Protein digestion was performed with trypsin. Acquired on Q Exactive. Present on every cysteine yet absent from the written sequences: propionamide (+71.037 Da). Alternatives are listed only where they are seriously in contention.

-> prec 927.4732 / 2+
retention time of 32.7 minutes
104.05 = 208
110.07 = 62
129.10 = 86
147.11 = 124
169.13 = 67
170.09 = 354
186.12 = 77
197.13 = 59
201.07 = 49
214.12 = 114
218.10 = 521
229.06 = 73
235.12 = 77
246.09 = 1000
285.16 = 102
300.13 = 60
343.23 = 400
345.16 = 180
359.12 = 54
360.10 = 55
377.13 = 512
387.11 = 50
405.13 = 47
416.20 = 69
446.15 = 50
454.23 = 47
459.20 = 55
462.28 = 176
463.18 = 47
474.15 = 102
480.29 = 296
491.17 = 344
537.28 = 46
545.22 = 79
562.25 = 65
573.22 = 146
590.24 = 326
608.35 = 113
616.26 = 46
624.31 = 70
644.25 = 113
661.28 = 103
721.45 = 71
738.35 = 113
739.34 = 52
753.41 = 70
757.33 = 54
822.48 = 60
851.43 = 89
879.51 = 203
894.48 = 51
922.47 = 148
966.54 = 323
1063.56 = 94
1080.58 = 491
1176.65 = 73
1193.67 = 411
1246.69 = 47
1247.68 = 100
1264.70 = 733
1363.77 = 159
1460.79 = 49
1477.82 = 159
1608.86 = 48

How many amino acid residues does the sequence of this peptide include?
The peptide has 17 residues.

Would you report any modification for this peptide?
No modification to report.

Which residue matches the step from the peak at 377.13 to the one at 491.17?
The step is 114.04; asparagine (N) has residue mass 114.04 and matches it.

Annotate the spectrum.
246.09 [b2] | 1264.70 [y12] | 218.10 [a2] | 377.13 [b3] | 1080.58 [y10] | 1193.67 [y11] | 343.23 [y3] | 491.17 [b4] | 590.24 [b5] | 966.54 [y9] | 480.29 [y4] | 104.05 [imm(M)] | 879.51 [y8] | 345.16 [int MNV] | 462.28 [y4-H2O] | 1477.82 [y14] | 1363.77 [y13] | 573.22 [b5-NH3] | 147.11 [y1] | 214.12 [int NV] | 608.35 [y5] | 644.25 [b6-NH3] | 661.28 [b6] | 285.16 [int NVA] | 474.15 [b4-NH3] | 1247.68 [y12-NH3] | 1063.56 [y10-NH3] | 129.10 [y1-H2O] | 186.12 [int NV-CO] | 235.12 [int HP] | 229.06 [b2-NH3] | 1176.65 [y11-NH3] | 416.20 [int MNVA] | 169.13 [int PV-CO] | 562.25 [a5] | 110.07 [imm(H)] | 822.48 [y7] | 197.13 [int PV] | 757.33 [b7-NH3] | 359.12 [b3-H2O] | 1460.79 [y14-NH3] | 1608.86 [y15] | 463.18 [a4] | 1246.69 [y12-H2O]

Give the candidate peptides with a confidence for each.
- NMMNVALNSGTLQHPVK (high)

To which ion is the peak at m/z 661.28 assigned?
That's b6 at m/z 661.28, in other words the first 6 residues (NMMNVA), charge 1+.

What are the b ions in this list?
b2, b3, b4, b5 and b6.

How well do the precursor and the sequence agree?
Theoretical m/z = 927.4717, thus error = +1.7 ppm.

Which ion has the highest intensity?
Assignment for m/z 246.09: b2, i.e. the first 2 residues (NM), charge 1+.